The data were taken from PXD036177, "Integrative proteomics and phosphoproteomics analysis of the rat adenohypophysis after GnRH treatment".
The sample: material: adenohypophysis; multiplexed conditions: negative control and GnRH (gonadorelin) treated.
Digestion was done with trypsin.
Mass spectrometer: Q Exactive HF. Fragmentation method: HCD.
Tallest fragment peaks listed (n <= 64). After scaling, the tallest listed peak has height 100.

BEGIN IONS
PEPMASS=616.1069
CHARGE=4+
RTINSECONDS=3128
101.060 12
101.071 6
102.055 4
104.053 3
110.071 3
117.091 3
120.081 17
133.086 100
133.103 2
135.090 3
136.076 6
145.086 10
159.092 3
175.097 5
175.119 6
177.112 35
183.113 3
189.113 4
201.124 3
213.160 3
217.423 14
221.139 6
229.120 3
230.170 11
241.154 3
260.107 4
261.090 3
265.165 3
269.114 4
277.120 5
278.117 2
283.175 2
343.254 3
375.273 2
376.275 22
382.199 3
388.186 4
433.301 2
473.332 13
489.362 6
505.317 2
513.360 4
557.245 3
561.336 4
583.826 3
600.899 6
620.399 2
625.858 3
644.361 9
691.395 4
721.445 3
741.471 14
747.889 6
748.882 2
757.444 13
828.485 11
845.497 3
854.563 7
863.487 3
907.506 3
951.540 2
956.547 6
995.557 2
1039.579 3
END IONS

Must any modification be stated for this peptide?
Yes: a TMT 6/10/11-plex tag on the N-terminus, carbamidomethylation on C11, a TMT 6/10/11-plex tag on K12 and a TMT 6/10/11-plex tag on K15.

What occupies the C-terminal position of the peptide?
Residue: lysine (K).

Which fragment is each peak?
102.06 imm. E; 104.05 imm. M; 230.17 whole tag; 343.25 b1; 376.28 y1; 473.33 y2; 513.36 b3; 561.34 y5(2+); 625.86 y6(2+); 741.47 b5; 747.89 y8(2+); 854.56 b6

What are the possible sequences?
(+229.16)-LGILDLLDEEC(+57.02)K(+229.16)MPK(+229.16), confident, 99%

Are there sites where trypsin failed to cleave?
After K12; 1 in total.